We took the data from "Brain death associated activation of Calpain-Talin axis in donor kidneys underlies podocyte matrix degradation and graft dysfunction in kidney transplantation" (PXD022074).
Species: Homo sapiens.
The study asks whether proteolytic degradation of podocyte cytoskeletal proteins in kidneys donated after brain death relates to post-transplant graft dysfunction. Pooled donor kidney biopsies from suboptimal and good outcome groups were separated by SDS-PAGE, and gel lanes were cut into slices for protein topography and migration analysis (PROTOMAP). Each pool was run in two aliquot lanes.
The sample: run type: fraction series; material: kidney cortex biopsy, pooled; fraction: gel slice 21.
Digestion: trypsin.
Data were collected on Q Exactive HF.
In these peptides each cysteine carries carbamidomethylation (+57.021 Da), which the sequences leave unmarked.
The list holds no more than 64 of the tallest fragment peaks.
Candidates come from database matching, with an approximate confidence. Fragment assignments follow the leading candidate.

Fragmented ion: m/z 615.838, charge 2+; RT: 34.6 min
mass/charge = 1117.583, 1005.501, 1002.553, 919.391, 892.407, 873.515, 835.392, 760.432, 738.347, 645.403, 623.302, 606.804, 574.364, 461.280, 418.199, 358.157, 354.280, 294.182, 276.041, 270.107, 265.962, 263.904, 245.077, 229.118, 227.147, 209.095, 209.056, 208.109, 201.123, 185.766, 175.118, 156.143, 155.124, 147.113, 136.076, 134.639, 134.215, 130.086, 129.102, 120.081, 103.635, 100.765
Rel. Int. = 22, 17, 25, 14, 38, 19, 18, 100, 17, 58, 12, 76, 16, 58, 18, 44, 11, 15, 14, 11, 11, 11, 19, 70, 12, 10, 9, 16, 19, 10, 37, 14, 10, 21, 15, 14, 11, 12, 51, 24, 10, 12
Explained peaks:
175.118: y1 +R
461.280: y4 +GTK
574.364: y5 +I
645.403: y6 +A
760.432: y7 +D
873.515: y8 +I
1002.553: y9 +E
1117.583: y10 +D
229.118: b2 +ID
358.157: b3 +E
201.123: a2
245.077: int DE
Proposed peptides:
1. IDEIDAIGTKR: 0.50
2. IDELDAIGTKR: 0.50